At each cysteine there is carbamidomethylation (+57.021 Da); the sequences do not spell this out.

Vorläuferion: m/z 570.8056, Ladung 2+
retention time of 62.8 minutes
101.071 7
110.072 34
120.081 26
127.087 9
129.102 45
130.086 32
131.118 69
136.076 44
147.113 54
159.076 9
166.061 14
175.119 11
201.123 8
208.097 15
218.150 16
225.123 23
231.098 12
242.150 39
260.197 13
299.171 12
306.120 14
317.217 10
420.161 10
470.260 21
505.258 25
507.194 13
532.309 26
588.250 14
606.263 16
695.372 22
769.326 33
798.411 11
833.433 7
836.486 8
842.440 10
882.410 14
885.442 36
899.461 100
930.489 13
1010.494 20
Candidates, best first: {"LQGFYSQVAK": "99%"}
Calculated mass: 1139.5975 Da | Protein: Inter-alpha-trypsin inhibitor heavy chain H1 (ITIH1, P19827) | Residues: 468-477 | Species: Homo sapiens | Precursor neutral mass: 1139.597 Da | Residues whose order the peaks leave open: L1-Q2, S6-Q7
Annotation: imm(Q) at 101.071; imm(F) at 120.081; y1-H2O at 129.102; y1-NH3 at 130.086; imm(Y) at 136.076; y1 at 147.113; y2-NH3 at 201.123; y2 at 218.150; b2-NH3 at 225.123; b2 at 242.150; b3 at 299.171; y3 at 317.217; y9-H2O++ at 505.258; y5 at 532.309; y6 at 695.372; y7 at 842.440; y8 at 899.461; y9-NH3 at 1010.494

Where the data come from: The sample was sourced from Homo sapiens. Experimental condition: extract: depleted plasma, basic reversed-phase peptide fraction; fraction: 2. The peptide ions were fragmented by HCD.